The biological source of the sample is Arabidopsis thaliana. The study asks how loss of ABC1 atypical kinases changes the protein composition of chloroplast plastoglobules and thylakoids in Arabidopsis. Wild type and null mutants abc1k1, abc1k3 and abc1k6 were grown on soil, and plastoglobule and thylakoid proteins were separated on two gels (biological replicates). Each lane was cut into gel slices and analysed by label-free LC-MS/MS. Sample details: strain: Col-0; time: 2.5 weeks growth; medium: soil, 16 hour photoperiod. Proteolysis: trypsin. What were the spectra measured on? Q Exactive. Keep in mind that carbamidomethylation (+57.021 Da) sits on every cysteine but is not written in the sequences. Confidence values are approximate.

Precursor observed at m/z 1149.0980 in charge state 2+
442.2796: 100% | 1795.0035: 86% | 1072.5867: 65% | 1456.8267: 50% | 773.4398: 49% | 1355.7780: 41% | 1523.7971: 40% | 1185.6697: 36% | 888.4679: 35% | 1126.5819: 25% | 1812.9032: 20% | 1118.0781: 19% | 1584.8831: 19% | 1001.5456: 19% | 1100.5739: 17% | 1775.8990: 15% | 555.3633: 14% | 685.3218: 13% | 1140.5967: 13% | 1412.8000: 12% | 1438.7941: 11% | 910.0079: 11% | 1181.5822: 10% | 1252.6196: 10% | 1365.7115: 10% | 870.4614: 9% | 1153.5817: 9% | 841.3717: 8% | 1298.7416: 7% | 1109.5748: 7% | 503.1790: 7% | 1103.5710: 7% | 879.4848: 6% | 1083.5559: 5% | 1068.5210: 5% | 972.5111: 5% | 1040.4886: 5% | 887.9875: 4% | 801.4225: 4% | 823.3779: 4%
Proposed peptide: SVYEPLQTGLIAIDSMIPIGR and an aluminium ion in place of three protons (+23.958 Da), position not fixed by the fragments (90%)
Ions assigned: y4 (442.2796); y10 (1072.5867); y14 (1456.8267); y7 (773.4398); y13 (1355.7780); y11 (1185.6697); y8 (888.4679); y15 (1584.8831); y9 (1001.5456); y5 (555.3633); y8-H2O (870.4614); b7 (841.3717); b4 (503.1790)